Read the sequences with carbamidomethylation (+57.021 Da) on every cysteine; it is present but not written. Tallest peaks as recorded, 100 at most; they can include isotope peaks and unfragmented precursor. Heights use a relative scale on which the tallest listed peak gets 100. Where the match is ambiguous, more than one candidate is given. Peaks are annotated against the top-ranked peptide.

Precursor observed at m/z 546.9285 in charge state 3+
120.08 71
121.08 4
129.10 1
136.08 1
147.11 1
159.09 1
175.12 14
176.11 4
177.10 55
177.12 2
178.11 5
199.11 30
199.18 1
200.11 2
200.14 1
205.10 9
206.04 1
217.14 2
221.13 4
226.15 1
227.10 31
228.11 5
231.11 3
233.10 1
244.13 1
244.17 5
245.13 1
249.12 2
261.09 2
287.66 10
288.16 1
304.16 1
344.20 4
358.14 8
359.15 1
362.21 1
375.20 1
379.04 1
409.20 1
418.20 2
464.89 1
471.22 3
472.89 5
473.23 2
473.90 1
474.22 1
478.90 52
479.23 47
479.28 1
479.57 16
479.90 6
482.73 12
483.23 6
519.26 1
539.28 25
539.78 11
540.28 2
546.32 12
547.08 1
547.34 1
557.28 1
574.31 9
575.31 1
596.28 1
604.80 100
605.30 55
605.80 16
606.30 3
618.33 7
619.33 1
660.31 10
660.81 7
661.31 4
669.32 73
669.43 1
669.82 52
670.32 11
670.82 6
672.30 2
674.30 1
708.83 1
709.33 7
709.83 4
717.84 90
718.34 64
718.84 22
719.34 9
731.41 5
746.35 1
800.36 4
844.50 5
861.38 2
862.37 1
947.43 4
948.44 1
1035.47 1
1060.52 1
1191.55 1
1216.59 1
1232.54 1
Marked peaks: 175.12 -> y1 +R, 304.16 -> y2 +E, 418.20 -> y3 +N, 574.31 -> y4 +R, 287.66 -> y4^2+, 409.20 -> y6^2+ +QD, 482.73 -> y7^2+ +F, 539.28 -> y8^2+ +L, 604.80 -> y9^2+ +M, 669.32 -> y10^2+ +E, 717.84 -> y11^2+ +P, 478.90 -> y11^3+, 205.10 -> b2 +GF, 557.28 -> y4-NH3, 672.30 -> y5-NH3, 800.36 -> y6-NH3, 947.43 -> y7-NH3, 474.22 -> y7-NH3^2+, 1060.52 -> y8-NH3, 1191.55 -> y9-NH3, 596.28 -> y9-NH3^2+, 660.31 -> y10-H2O^2+, 708.83 -> y11-H2O^2+, 709.33 -> y11-NH3^2+, 177.10 -> a2, 199.11 -> internal PE-CO, 227.10 -> internal PE, 233.10 -> internal EM-CO, 245.13 -> internal FP, 261.09 -> internal EM, 358.14 -> internal PEM, 471.22 -> internal PEML, 120.08 -> immonium F, 121.08 -> immonium F isotope, 178.11 -> a2 isotope, 200.11 -> internal PE-CO isotope, 228.11 -> internal PE isotope, 288.16 -> y4^2+ isotope, 359.15 -> internal PEM isotope, 479.23 -> y11^3+ isotope, 479.57 -> y11^3+ 2nd isotope, 479.90 -> y11^3+ 3rd isotope, 483.23 -> y7^2+ isotope, 539.78 -> y8^2+ isotope, 540.28 -> y8^2+ 2nd isotope, 575.31 -> y4 isotope, 605.30 -> y9^2+ isotope, 605.80 -> y9^2+ 2nd isotope, 606.30 -> y9^2+ 3rd isotope, 660.81 -> y10-H2O^2+ isotope, 661.31 -> y10-H2O^2+ 2nd isotope, 669.82 -> y10^2+ isotope, 670.32 -> y10^2+ 2nd isotope, 670.82 -> y10^2+ 3rd isotope, 709.83 -> y11-NH3^2+ isotope, 718.34 -> y11^2+ isotope, 718.84 -> y11^2+ 2nd isotope, 719.34 -> y11^2+ 3rd isotope, 948.44 -> y7-NH3 isotope
Top hit: GFPEMLFQDRNER - very high
Molecular formula: C71H107N21O22S; Neutral mass: 1637.764 Da; Order not shown by the fragments: G1-F2, Q8-D9

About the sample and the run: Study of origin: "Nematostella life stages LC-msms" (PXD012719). The sample analysed here came from Nematostella vectensis. Proteolysis: trypsin. Acquired on Q Exactive with HCD.